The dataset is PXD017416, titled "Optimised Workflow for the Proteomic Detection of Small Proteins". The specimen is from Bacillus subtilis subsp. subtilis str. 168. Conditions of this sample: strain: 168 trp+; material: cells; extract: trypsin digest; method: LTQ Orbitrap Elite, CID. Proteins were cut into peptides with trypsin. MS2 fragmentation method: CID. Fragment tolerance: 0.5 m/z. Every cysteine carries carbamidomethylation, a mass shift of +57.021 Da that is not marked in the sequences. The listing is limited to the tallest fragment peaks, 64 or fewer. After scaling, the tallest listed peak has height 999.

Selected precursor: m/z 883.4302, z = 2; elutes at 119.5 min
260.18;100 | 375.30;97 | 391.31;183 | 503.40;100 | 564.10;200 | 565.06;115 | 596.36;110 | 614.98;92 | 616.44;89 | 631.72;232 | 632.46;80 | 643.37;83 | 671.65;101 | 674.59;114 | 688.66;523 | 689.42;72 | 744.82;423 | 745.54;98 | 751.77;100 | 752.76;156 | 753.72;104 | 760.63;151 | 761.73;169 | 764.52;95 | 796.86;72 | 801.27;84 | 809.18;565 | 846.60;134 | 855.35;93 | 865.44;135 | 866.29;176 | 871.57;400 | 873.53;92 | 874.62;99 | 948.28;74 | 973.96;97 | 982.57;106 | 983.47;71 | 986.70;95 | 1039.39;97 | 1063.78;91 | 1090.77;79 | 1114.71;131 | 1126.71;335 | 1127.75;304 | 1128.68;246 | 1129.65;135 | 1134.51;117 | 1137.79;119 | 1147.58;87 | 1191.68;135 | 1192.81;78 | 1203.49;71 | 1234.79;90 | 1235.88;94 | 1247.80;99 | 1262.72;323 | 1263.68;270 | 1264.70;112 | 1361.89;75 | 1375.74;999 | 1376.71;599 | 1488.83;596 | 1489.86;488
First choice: FNLKPMDSEEAILQM
Match confidence: secure
Modified residues: none | Chemical formula: C77H124N18O25S2 | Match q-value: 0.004 | Species: Bacillus subtilis | Observed mass: 1764.846 Da | Order not shown by the fragments: F1-L3, P5-D7, S8-E10
Annotation:
- y2-H2O, 260.18
- b3, 375.30
- y3, 391.31
- b4, 503.40
- b10²⁺, 596.36
- b12²⁺, 688.66
- b14²⁺, 809.18
- b7, 846.60
- precursor-H2O²⁺, 874.62
- b10, 1191.68
- b10 iso1, 1192.81
- b11, 1262.72
- y11, 1263.68
- y11 iso1, 1264.70
- b12, 1375.74
- b12 iso1, 1376.71
- b13, 1488.83
- b13 iso1, 1489.86